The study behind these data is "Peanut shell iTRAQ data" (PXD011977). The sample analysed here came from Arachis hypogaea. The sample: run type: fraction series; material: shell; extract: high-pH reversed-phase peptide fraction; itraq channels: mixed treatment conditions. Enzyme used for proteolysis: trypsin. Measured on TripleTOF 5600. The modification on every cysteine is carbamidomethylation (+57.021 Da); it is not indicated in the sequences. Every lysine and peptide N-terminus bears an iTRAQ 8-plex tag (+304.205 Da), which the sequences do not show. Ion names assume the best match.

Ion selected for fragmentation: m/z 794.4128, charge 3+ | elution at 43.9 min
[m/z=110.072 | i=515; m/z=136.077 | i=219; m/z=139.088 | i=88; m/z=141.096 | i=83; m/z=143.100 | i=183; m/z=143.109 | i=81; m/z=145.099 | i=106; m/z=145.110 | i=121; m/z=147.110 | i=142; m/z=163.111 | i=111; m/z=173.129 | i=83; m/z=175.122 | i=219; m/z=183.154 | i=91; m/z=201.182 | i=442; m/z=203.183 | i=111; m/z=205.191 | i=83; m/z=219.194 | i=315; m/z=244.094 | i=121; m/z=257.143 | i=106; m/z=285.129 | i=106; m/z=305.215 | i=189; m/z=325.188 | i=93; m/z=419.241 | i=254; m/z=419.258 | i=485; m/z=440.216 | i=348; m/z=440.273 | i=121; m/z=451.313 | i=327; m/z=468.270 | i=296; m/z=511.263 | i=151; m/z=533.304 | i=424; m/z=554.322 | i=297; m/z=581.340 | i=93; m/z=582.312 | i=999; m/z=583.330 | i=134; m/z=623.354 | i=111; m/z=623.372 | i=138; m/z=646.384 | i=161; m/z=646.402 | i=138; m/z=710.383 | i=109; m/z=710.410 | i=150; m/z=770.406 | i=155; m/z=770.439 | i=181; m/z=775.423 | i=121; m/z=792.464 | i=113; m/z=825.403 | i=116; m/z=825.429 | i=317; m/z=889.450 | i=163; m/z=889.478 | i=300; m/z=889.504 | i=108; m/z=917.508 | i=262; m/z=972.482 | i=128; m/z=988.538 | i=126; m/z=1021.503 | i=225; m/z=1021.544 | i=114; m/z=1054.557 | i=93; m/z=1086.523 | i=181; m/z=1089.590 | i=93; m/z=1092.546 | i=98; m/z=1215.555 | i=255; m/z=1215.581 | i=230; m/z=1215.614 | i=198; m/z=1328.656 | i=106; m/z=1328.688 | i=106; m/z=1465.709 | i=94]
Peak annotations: 175.122: y1, 533.304: y5, 646.384: y6, 775.423: y7, 889.478: y8, 988.538: y9, 1089.590: y10, 419.258: b1, 582.312: b2, 792.464: b4, 1021.544: b6, 1092.546: b7, 554.322: a2, 325.188: int(PLN), 440.216: int(PLND), 136.077: immonium Y, 305.215: tag ion
First choice: NYPLNDAAETVNEIGSTIR
ID confidence: 0.99
Other contenders: none
Mods: only the fixed ones | Molecular formula: C95[13C]7H165N28[15N]O36 | Monoisotopic mass: 2380.2177 Da | Bond coverage: 12 of 18 | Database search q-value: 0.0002 | Measured neutral mass: 2380.217 Da
Probably mixed in: YLEDFNEIHFFGDK (3+, m/z 794.74): 770.439: y4, 825.429: b4, 917.508: y5, 1054.557: y6, 1215.581: b7